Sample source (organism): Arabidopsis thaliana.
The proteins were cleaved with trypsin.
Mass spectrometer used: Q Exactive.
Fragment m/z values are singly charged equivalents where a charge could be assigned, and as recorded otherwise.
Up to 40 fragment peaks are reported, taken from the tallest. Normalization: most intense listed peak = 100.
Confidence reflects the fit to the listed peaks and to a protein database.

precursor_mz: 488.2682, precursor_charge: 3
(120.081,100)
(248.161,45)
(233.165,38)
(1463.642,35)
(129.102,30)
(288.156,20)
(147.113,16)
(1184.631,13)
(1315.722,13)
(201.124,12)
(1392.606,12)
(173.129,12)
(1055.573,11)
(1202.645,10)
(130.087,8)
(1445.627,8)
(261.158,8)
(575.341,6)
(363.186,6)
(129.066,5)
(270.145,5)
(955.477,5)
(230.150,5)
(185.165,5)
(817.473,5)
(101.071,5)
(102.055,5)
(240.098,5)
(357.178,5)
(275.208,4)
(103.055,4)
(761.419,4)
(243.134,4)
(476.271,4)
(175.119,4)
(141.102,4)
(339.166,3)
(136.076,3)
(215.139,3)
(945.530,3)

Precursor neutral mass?
1461.783 Da, which is the difference m/z − 1.00728 multiplied by 3.

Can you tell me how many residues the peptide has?
12 residues in total.

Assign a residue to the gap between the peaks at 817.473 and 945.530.
The distance between the peaks is 128.057, which fits the residue mass of glutamine (Q), 128.059.

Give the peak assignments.
y1 at 147.113, y2 at 248.161, y3 at 363.186, y4 at 476.271, y5 at 575.341, y7 at 817.473, y8 at 945.530, y10 at 1202.645, y11 at 1315.722, b2 at 261.158, y1-H2O at 129.102, y1-NH3 at 130.087, y2-H2O at 230.150, y9-H2O at 1055.573, y10-H2O at 1184.631, a2 at 233.165, int LE-CO at 215.139, int LE at 243.134, immonium Q at 101.071, immonium E at 102.055, immonium F at 120.081

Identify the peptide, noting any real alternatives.
- FLEQQNKVLDTK 0.99

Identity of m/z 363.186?
That peak, m/z 363.186, is y3: the last 3 residues (DTK), charge 1+.

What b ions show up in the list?
b2.

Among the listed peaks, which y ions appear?
y1, y2, y3, y4, y5, y7, y8, y10 and y11.

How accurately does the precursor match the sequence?
Expected m/z 488.2682; deviation 0.0 ppm.